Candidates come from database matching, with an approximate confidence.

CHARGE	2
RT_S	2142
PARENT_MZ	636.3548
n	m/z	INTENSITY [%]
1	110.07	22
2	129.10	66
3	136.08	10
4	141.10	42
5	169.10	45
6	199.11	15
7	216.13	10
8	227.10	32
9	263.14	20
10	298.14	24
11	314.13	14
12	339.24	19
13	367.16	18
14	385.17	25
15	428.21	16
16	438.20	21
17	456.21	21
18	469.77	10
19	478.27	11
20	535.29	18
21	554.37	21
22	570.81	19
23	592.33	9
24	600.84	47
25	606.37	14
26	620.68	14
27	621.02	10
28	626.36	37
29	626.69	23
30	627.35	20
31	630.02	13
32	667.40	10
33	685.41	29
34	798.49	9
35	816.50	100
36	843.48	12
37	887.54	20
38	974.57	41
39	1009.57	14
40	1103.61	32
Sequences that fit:
1. APESAPLKSKMI, almost certain
Modified residues: none
Chemical formula: C56H98N14O17S
Calculated mass: 1270.6955 Da
Precursor mass error: -0.4 ppm
Matched intensity: 74%
Backbone bonds with an ion: 9 of 11
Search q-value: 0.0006
Residues whose order the peaks leave open: P6-L7, S9-K10
Fragment matches: y2 at 263.14; y4 at 478.27; y5 at 606.37; y7 at 816.50; y8 at 887.54; y9 at 974.57; y10 at 1103.61; y11++ at 600.84; b2 at 169.10; b3 at 298.14; b4 at 385.17; b5 at 456.21; b10 at 1009.57; b11++ at 570.81; y7-H2O at 798.49; y11-NH3++ at 592.33; b4-H2O at 367.16; b5-H2O at 438.20; a2 at 141.10; a5 at 428.21; parent-H2O++ at 627.35; internal PE-CO at 199.11; internal KS at 216.13; internal PE at 227.10; internal PES at 314.13; internal PLK at 339.24; internal PLKSK at 554.37; internal PLKSKM at 685.41

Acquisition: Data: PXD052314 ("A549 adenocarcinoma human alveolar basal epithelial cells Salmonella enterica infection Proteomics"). Species listed for the study: Escherichia coli and Homo sapiens. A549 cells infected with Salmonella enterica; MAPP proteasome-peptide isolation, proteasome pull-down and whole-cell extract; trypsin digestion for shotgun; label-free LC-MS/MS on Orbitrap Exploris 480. Experimental condition: strain: A549; material: cells. Protease: none. Fragment spectra were generated by HCD and measured on Orbitrap Exploris 480.